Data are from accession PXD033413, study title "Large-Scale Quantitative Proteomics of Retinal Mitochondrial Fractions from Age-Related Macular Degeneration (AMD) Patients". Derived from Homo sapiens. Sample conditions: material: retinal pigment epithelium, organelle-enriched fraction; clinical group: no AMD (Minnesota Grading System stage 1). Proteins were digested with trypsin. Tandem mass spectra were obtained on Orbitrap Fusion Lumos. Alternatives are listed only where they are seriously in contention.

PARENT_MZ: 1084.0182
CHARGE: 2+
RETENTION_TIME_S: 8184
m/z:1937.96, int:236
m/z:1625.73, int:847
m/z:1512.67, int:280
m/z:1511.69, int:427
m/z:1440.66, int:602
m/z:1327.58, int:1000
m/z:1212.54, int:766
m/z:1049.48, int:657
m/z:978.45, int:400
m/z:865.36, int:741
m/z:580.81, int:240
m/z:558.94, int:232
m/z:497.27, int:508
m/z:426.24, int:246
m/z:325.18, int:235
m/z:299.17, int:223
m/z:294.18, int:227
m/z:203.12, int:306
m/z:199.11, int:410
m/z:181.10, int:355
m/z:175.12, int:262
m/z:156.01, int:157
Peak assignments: 175.12 (y1) | 181.10 (int. PT-H2O) | 199.11 (int. PT) | 203.12 (a2) | 299.17 (int. INA) | 497.27 (int. PTINA) | 865.36 (y7) | 978.45 (y8) | 1049.48 (y9) | 1212.54 (y10) | 1327.58 (y11) | 1440.66 (y12) | 1511.69 (y13) | 1625.73 (y14)
First choice: MVPTINAIN[Deamidated]YALGNEMVC[Carbamidomethyl]R
Match confidence: 0.99
Mods: deamidation on N9 and carbamidomethylation on C18
Precursor error: -2.5 ppm
Bonds covered: 9 of 18
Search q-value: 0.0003
Source protein: RPE-retinal G protein-coupled receptor (RGR, P47804)
Taxon: Homo sapiens
Precursor neutral mass: 2166.022 Da
Order taken from the database: M1-I5, G13-C18